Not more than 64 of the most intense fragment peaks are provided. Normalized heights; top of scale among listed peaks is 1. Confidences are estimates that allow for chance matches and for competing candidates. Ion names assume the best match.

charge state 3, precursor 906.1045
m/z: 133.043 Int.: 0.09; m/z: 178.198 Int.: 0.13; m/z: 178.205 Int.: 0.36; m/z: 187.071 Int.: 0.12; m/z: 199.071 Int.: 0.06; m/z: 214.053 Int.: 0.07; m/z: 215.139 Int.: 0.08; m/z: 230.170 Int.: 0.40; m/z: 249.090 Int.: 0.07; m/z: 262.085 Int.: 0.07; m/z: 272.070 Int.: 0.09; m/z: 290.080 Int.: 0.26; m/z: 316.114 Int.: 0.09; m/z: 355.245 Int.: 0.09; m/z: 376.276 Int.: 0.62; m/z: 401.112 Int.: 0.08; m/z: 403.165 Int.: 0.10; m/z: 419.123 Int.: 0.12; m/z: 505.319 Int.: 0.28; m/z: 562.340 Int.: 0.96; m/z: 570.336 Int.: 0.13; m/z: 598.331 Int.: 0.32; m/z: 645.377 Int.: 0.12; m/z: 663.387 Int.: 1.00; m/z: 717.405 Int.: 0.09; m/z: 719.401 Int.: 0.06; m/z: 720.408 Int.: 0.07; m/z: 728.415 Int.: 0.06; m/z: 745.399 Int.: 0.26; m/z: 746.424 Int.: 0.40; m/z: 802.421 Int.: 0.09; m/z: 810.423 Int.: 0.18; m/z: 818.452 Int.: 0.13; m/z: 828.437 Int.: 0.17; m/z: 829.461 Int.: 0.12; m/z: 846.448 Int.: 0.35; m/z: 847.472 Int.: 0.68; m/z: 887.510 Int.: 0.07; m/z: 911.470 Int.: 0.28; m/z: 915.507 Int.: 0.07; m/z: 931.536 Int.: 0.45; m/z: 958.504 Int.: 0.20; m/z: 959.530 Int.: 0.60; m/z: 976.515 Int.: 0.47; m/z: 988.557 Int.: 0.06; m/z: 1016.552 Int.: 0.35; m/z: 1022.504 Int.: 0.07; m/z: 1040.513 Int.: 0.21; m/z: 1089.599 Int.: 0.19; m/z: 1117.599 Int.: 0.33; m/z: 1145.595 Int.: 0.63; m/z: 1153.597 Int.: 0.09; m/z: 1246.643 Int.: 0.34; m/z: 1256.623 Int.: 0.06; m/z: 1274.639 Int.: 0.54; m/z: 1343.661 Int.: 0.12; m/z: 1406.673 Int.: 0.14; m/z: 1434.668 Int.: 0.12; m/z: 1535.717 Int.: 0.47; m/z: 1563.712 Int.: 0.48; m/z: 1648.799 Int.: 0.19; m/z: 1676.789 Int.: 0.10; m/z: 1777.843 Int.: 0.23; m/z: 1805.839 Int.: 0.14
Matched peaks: C(cam) immonium (133.04); int. GE (187.07); int. TL (215.14); tag ion (230.17); int. TM(ox) (249.09); int. EC(cam)-CO (262.09); int. EC(cam)-H2O (272.07); int. EC(cam) (290.08); int. GEE (316.11); b3 (355.25); y1 (376.28); int. EEC(cam)-H2O (401.11); int. C(cam)EL (403.17); int. EEC(cam) (419.12); y2 (505.32); y3 (562.34); a5 (570.34); b5 (598.33); y4-H2O (645.38); y4 (663.39); a6 (717.41); b6 (745.40); y5-CH4SO (746.42); y5 (810.42); a7 (818.45); b7-H2O (828.44); b7 (846.45); y6-CH4SO (847.47); y6 (911.47); a8 (931.54); b8 (959.53); y7-CH4SO (976.52); a9 (988.56); b9 (1016.55); y7-H2O (1022.50); y7 (1040.51); y8-CH4SO (1089.60); a10 (1117.60); b10 (1145.60); y8 (1153.60); a11 (1246.64); b11-H2O (1256.62); b11 (1274.64); a12 (1406.67); b12 (1434.67); a13 (1535.72); b13 (1563.71); a14 (1648.80); b14 (1676.79); a15 (1777.84); b15 (1805.84)
Candidates, best first: {"VVRNEFTLGEEC(cam)ELETM(ox)TGEK(tmt)": "almost certain, 99%"}
PTMs: carbamidomethylation on C12, oxidation on M17 and a TMT 6/10/11-plex tag on K21 | Theoretical neutral mass: 2715.2934 Da | Precursor mass error: -0.7 ppm | Share of listed intensity explained: 90% | Bonds covered: 17 of 20 | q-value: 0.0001 | Protein match: Fatty acid-binding protein, liver (Fabp1, P12710) | Taxon: Mus musculus | Neutral mass: 2715.292 Da

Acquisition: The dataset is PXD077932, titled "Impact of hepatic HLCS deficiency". The sample is from Mus musculus. Experimental condition: run type: fraction series; material: liver; genotype: Hlcs floxed; time: 24 h fasted; tmt mix: eGFP-injected control and iCre-injected Hlcs liver knockout; fraction: 8. The digestion used trypsin. The instrument in this experiment was Orbitrap Fusion Lumos; ions were fragmented by HCD.